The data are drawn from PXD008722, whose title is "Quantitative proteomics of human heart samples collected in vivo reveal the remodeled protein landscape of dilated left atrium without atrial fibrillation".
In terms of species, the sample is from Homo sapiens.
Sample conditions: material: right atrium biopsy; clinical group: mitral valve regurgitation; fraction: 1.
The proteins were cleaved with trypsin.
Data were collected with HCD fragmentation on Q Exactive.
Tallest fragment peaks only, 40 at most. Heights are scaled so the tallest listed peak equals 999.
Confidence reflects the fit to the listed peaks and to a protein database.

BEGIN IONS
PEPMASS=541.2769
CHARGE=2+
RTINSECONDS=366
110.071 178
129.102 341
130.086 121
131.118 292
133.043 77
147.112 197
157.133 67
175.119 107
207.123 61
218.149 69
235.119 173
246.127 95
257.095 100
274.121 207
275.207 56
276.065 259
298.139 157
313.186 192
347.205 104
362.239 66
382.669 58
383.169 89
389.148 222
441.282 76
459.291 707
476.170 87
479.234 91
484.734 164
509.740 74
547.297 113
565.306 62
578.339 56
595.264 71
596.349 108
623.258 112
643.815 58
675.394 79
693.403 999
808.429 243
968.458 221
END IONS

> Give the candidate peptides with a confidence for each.
LC[Carbamidomethyl]DPHPSKK - firm

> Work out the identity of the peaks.
693.40 -> y6+; 459.29 -> y4+; 129.10 -> y1-H2O+; 276.07 -> internal C[Carbamidomethyl]D; 808.43 -> y7+; 389.15 -> b3+; 968.46 -> y8+; 274.12 -> b2+; 147.11 -> y1+; 313.19 -> internal PSK; 110.07 -> immonium H; 235.12 -> internal PH; 484.73 -> y8++; 130.09 -> y1-NH3+; 547.30 -> internal PHPSK; 623.26 -> b5+; 596.35 -> y5+; 347.21 -> y6++; 246.13 -> a2+; 675.39 -> y6-H2O+; 133.04 -> immonium C(cam); 441.28 -> y4-H2O+; 595.26 -> a5+; 362.24 -> y3+; 207.12 -> internal PH-CO; 275.21 -> y2+; 578.34 -> y5-H2O+

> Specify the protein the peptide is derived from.
Ubiquitin-protein ligase E3A (UBE3A, Q05086), residues 82 to 90.

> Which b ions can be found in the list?
b2, b3 and b5.